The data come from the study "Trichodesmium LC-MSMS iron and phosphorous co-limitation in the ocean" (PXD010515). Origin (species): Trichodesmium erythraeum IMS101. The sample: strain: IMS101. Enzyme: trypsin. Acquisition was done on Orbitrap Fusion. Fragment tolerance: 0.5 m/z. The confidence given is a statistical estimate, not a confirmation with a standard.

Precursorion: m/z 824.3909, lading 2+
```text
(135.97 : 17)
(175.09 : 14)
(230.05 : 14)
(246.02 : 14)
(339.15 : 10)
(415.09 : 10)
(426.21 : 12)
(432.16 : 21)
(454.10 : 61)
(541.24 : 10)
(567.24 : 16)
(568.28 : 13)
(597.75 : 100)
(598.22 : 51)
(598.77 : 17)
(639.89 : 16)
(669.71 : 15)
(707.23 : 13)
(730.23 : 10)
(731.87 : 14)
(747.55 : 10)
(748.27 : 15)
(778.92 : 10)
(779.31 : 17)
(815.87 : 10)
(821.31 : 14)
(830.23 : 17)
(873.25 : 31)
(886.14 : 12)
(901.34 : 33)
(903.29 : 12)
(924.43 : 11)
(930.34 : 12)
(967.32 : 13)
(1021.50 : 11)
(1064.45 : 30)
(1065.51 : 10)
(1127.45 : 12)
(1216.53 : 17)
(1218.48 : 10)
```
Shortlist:
* [Gln->pyro-Glu]-QINDLYAC[Carbamidomethyl]VRPC[Carbamidomethyl]R 99%
Modified residues: cyclisation to pyroglutamate on the N-terminus, carbamidomethylation on C8 and carbamidomethylation on C12
Backbone bonds with an ion: 6 of 12
Source protein: Isocitrate dehydrogenase [NADP] (Tery_0071, Q11A94)
Species: Trichodesmium erythraeum
Precursor neutral mass: 1646.767 Da
Assignments: 135.97: immonium Y, 175.09: y(1), 339.15: b(3), 426.21: a(4), 432.16: y(3), 454.10: b(4), 541.24: y(8)++, 567.24: b(5), 597.75: y(9)++, 730.23: b(6), 901.34: y(7)-NH3, 1064.45: y(8)-NH3, 1065.51: y(8)-NH3 M+1, 1216.53: b(10)